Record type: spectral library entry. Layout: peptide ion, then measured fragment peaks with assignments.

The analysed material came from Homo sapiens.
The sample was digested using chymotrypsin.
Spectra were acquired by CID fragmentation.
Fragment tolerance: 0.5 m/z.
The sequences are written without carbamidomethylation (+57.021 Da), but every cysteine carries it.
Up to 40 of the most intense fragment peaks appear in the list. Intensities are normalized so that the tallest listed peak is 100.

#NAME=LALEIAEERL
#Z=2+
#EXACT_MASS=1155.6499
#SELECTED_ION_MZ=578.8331
Product m/z;INTENSITY;label
513.39;100;b9(2+) or y9-H2O(2+)
617.32;50;y5
730.37;35;y6
546.27;32;y4
540.34;27;b5
859.44;22;y7
427.27;22;b4
486.74;18;y8(2+)
569.81;18;precursor-H2O(2+)
972.51;17;y8
611.36;17;b6
570.41;16;
561.09;15;
618.25;12;y5+i
417.27;11;y3
512.50;10;
318.14;9;
740.42;9;b7
731.42;8;y6+i
562.23;8;
557.36;8;
499.39;7;
290.18;7;
860.45;7;y7+i
973.50;6;y8+i
375.18;6;
487.35;6;
243.15;6;
869.45;6;b8
504.30;6;
727.62;6;
505.68;6;
566.73;5;
298.18;5;b3
928.40;5;
496.54;5;
288.18;5;y2
547.29;5;y4+i
413.32;5;
185.09;4;b2
Certainty: very high

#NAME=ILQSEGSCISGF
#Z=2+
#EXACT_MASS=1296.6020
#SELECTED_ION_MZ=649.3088
Product m/z;INTENSITY;label
640.30;100;precursor-H2O(2+)
727.33;92;y7
778.33;90;
631.38;87;
583.39;83;y5
988.46;81;b9
584.32;65;
571.30;62;b5
943.39;60;y9
640.92;55;
558.95;50;
1075.55;44;b10
728.39;35;y7+i
715.34;35;b7
310.20;32;y3
856.33;30;y8
883.06;30;
557.97;30;
567.37;29;
637.45;29;
355.29;28;b3
989.44;28;b9+i
969.47;26;
566.37;25;
754.24;24;
628.45;24;b6
568.20;22;
632.32;22;
574.39;20;
1132.54;20;b11
944.39;20;y9+i
634.43;19;
779.35;19;
782.73;19;
572.37;18;b5+i
860.00;18;
627.45;17;
875.31;17;b8
626.48;17;
605.19;17;
Certainty: very high